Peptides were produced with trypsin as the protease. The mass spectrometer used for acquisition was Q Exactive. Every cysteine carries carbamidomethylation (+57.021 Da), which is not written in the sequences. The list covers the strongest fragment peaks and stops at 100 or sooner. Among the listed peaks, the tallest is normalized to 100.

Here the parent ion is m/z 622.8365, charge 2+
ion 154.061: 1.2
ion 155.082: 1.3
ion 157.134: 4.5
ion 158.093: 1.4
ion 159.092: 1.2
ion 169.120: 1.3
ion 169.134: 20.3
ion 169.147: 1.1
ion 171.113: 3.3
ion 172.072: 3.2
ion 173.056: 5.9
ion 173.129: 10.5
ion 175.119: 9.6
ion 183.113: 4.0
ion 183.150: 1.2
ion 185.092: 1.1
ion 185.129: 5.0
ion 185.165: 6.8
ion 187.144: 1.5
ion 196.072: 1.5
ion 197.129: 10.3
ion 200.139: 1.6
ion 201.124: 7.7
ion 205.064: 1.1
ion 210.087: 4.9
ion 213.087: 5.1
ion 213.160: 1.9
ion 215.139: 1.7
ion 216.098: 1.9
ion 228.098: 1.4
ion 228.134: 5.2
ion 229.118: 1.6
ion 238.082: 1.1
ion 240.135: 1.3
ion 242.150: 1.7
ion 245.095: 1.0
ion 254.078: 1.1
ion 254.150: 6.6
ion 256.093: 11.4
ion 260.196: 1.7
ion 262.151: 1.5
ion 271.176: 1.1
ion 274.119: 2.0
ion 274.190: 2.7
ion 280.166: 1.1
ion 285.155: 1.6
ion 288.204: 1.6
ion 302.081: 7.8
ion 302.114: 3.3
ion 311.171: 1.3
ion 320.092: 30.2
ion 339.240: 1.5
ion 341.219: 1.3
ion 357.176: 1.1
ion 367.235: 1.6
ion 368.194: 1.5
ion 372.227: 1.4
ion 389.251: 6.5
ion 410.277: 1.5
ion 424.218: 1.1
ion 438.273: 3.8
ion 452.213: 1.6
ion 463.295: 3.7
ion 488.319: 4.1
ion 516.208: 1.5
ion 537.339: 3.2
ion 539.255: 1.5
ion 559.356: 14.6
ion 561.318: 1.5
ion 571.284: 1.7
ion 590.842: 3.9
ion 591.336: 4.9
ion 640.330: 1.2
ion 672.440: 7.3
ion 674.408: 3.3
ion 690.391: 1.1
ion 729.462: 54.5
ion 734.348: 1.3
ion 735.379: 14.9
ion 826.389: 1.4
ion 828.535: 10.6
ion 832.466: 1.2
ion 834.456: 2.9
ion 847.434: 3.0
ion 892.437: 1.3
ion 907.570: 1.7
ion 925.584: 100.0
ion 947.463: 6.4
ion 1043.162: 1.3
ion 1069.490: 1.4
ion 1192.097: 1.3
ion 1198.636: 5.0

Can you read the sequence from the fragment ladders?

The precursor at m/z 622.8365, charge 2+, has a neutral mass of 1243.658 Da.

y series, C-terminal residue first, counted from water plus a proton (19.018):
y1 175.119: +156.101 = R
y2 288.204: +113.085 = L/I
y3 389.251: +101.047 = T
y4 488.319: +99.068 = V
y5 559.356: +71.037 = A
y6 672.440: +113.084 = L/I
y7 729.462: +57.022 = G
y8 828.535: +99.073 = V
y9 925.584: +97.049 = P
MH+ minus the last y ion: 319.08 = residues left unassigned

b series read N-terminus first; origin at a proton (1.007):
b2 173.056: +172.049 = a gap that fits D + G (order open)
b3 320.092: +147.036 = M(+15.99)
b5 516.208: +196.116 = a gap that fits P + V (order open)

Partial sequence: [172.049 Da]M(ox)PVGLAVTLR. Any L could be I.

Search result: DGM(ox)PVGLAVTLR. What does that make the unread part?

172.049 Da is DG, whose residues add up to 172.048.
Peptide mass: 1243.659 Da (calculated).

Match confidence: firm
Peak annotations: int(LA-CO) = 157.13; y1-NH3 = 158.09; int(PV-CO) = 169.13; int(GL) = 171.11; b2 = 173.06; int(VT-CO) = 173.13; y1 = 175.12; int(VT-H2O) = 183.11; int(LA) = 185.13; int(TL-CO) = 187.14; int(PV) = 197.13; int(VT) = 201.12; int(GM(ox)) = 205.06; int(TL) = 215.14; int(GLA) = 242.15; int(M(ox)P) = 245.10; int(PVG) = 254.15; b3-CH4SO = 256.09; y2-NH3 = 271.18; y2 = 288.20; b3-H2O = 302.08; b3 = 320.09; int(VGLA) = 341.22; int(PVGL) = 367.24; y3-NH3 = 372.23; y3 = 389.25; int(PVGLA) = 438.27; b5-CH4SO = 452.21; y9(2+) = 463.30; y4 = 488.32; b5 = 516.21; int(PVGLAV) = 537.34; y5 = 559.36; p-CH4SO(2+) = 590.84; y6 = 672.44; y7 = 729.46; y8 = 828.54; y9-H2O = 907.57; y9 = 925.58